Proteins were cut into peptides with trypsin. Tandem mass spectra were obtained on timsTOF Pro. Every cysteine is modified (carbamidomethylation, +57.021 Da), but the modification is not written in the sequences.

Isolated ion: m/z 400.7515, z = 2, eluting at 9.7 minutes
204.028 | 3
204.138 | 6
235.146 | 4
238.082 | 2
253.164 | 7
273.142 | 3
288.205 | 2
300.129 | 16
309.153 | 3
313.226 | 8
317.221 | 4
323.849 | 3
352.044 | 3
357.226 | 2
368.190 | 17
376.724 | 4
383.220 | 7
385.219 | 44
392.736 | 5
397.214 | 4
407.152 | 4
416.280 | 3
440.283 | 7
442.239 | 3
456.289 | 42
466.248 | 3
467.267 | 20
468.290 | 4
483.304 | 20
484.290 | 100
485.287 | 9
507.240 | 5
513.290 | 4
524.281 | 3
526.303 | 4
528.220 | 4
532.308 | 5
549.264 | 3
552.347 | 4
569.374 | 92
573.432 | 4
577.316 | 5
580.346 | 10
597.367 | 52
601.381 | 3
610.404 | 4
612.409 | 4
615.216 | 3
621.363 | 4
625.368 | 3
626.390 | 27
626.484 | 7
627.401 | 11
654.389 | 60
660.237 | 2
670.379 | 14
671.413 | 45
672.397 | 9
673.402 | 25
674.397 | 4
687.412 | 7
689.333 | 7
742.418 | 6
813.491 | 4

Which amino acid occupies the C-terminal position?
Residue: lysine (K).

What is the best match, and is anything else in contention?
IRDVIGK
Probability: 90%
Close rivals: none found

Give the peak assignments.
b4 at 484.290; a5 at 569.374; b6 at 654.389; b5 at 597.367; b3 at 385.219; a4 at 456.289; b4-17 at 467.267; b3-17 at 368.190; y6-17 at 670.379; b5-17 at 580.346; b2-17 at 253.164; y6 at 687.412; y2 at 204.138; y3 at 317.221; y4 at 416.280; a3 at 357.226

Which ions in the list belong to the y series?
y2, y3, y4 and y6.

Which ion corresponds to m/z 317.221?
m/z: 317.221 | Ion: y3 | Description: the last 3 residues (IGK), charge 1+

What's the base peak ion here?
The signal at m/z 484.290 corresponds to b4, namely the first 4 residues (IRDV), charge 1+.

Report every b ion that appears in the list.
b3, b4, b5 and b6.